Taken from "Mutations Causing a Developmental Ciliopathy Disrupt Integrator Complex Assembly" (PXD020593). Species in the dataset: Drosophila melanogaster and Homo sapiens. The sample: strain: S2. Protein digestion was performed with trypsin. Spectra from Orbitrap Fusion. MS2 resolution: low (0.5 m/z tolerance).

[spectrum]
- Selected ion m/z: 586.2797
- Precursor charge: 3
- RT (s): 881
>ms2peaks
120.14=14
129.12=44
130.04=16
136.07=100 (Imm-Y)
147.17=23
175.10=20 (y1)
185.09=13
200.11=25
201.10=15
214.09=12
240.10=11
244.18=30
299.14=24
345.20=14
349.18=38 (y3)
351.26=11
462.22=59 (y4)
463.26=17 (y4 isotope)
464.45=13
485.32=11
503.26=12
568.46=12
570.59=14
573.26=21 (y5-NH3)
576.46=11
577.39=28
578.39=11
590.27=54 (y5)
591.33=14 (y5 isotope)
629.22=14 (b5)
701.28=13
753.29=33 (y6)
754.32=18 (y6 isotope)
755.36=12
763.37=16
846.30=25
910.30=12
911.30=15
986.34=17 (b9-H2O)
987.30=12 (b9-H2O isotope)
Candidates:
* SQYHLSNSSYQISSR, firm, 99%
Calculated mass: 1755.8176 Da; Explained intensity: 48%; Cleavages seen: 6 of 14; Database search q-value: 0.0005